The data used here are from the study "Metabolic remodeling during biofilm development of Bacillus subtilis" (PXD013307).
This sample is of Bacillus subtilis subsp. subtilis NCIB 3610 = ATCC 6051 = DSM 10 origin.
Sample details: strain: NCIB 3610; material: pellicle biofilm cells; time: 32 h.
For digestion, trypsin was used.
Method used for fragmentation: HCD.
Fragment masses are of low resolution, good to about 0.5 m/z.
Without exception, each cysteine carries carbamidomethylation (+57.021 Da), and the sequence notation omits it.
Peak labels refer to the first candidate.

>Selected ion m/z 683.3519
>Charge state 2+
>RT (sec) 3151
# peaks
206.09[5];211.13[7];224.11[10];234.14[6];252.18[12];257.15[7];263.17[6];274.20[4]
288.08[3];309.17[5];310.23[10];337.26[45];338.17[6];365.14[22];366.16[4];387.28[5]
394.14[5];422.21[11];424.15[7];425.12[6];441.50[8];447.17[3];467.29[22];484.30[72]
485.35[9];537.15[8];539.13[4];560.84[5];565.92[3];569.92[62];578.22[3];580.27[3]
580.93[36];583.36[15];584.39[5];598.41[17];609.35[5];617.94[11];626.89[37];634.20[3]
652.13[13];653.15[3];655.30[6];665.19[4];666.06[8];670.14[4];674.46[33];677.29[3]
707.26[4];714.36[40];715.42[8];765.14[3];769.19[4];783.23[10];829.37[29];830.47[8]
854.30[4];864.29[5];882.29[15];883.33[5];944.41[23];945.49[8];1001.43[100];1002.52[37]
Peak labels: 274.20 (y2), 387.28 (y3), 484.30 (y4), 583.36 (y5), 714.36 (y6), 829.37 (y7), 944.41 (y8), 1001.43 (y9), 569.92 (y10++), 598.41 (y11++), 626.89 (y12++), 365.14 (b4), 422.21 (b5), 537.15 (b6), 652.13 (b7), 783.23 (b8), 882.29 (b9), 257.15 (y2-NH3), 467.29 (y4-NH3), 617.94 (y12-H2O++), 634.20 (b7-H2O), 765.14 (b8-H2O), 864.29 (b9-H2O), 394.14 (a5), 854.30 (a9), 674.46 (parent-H2O++), 366.16 (b4 iso1), 485.35 (y4 iso1), 584.39 (y5 iso1), 653.15 (b7 iso1), 715.42 (y6 iso1), 830.47 (y7 iso1), 883.33 (b9 iso1), 945.49 (y8 iso1), 1002.52 (y9 iso1)
Top hit: LGGHGDDMVPLVR (confidence 99%)
Modified residues: none; Precursor error: +1.6 ppm; Matched intensity: 74%; Bond coverage: 11 of 12; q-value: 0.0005; Protein's organism: Bacillus subtilis; Measured neutral mass: 1364.689 Da